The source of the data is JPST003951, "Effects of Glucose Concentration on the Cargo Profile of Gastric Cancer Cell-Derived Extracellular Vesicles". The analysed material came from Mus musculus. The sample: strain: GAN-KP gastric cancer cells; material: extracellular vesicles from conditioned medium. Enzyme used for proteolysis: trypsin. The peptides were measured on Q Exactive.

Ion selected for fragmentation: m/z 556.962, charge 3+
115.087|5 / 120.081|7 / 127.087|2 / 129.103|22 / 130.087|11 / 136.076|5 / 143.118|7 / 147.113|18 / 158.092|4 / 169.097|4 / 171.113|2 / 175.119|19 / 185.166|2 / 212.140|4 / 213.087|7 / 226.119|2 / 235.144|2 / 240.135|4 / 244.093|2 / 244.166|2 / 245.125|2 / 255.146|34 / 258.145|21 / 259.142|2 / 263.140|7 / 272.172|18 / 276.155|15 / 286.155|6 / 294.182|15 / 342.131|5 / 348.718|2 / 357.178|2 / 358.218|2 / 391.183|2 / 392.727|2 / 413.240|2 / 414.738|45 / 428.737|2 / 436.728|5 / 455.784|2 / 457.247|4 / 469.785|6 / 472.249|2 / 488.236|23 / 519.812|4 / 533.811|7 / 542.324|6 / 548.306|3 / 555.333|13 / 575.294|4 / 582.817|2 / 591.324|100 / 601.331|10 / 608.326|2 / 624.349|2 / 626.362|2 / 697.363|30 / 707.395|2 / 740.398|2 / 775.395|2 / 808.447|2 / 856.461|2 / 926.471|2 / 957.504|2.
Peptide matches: {"SRRPQVTLQDPDEK": 0.99}
Modified residues: none
Calculated mass: 1667.8591 Da
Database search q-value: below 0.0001
Protein match: NADH-cytochrome b5 reductase 1 (Cyb5r1, Q9DB73)
Organism: Mus musculus
Precursor neutral mass: 1667.864 Da
Ions assigned:
129.103 → y1-H2O
130.087 → y1-NH3
147.113 → y1
213.087 → DP internal
226.119 → PQ internal
244.093 → QD internal
258.145 → y2-H2O
276.155 → y2
342.131 → PDE internal
357.178 → LQD internal
391.183 → y3
413.240 → b7(2+)
469.785 → b8(2+)
488.236 → y4
533.811 → b9(2+)
582.817 → b10-NH3(2+)
591.324 → b10(2+)
608.326 → b5-NH3
697.363 → b12(2+)
707.395 → b6-NH3
808.447 → b7-NH3